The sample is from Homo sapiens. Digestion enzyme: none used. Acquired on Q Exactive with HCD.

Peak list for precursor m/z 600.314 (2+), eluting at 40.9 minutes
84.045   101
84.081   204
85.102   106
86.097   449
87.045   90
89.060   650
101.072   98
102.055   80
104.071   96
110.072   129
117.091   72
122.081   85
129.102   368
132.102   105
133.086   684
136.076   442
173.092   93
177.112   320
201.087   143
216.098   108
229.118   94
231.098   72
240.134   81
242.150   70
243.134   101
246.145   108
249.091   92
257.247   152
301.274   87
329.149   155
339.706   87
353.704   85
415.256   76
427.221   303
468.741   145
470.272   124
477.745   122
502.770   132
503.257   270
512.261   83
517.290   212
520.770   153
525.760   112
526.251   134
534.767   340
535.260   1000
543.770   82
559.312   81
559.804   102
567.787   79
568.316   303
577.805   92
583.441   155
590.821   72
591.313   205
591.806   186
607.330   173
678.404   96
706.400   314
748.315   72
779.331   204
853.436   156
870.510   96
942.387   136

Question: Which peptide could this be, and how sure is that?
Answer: {"AELRHVM(+15.99)TNL": "99%"}

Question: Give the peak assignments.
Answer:
- 84.045: E-H2O immonium
- 86.097: L/I immonium
- 102.055: E immonium
- 110.072: H immonium
- 132.102: y1
- 173.092: a2
- 201.087: b2
- 229.118: y2-NH3
- 246.145: y2
- 353.704: b6++
- 427.221: b7++
- 468.741: b8-H2O++
- 470.272: b4
- 477.745: b8++
- 525.760: b9-H2O++
- 526.251: b9-NH3++
- 534.767: b9++
- 568.316: precursor-CH4SO++
- 591.313: precursor-H2O++
- 591.806: precursor-NH3++
- 607.330: b5
- 678.404: a6
- 706.400: b6
- 853.436: b7

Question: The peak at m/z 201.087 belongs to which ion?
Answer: mz=201.087; ion=b2; description=the first 2 residues (AE), charge 1+

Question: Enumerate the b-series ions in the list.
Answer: b2, b4, b5, b6, b7, b8 and b9.

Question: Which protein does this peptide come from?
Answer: Calmodulin-1 (CALM1, P0DP23), residues 104 to 113.

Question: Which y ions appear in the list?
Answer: y1 and y2.